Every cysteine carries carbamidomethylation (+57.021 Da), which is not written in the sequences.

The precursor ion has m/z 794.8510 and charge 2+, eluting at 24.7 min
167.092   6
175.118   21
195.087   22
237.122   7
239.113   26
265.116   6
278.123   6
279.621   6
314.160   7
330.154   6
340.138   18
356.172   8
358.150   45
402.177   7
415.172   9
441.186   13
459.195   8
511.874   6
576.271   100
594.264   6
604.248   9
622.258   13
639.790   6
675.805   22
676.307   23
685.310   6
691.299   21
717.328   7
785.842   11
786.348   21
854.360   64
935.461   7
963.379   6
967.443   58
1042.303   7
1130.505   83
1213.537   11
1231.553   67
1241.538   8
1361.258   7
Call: FGH[+15.9949]TYLYDGGTGER
ID confidence: 0.70
Other candidates: none of these (0.30)
Measured neutral mass: 1587.687 Da
Fragment annotation: y1 = 175.118; int. TY-CO = 237.122; int. TY = 265.116; a3 = 330.154; b3-H2O = 340.138; b3 = 358.150; b4-H2O = 441.186; b4 = 459.195; y6 = 576.271; a5 = 594.264; b5-H2O = 604.248; b5 = 622.258; y7 = 691.299; b6-H2O = 717.328; prec-H2O 2+ = 785.842; prec-H2O 2+ M+1 = 786.348; y8 = 854.360; y9 = 967.443; y10 = 1130.505; y11-H2O = 1213.537; y11 = 1231.553

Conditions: Sample origin: Flavobacterium johnsoniae UW101. Recorded for this sample: strain: UW101; material: soluble fraction; extract: SDS-PAGE gel bands, trypsin digest. Peptides were generated by digestion with trypsin. Data acquired on Orbitrap Fusion Lumos.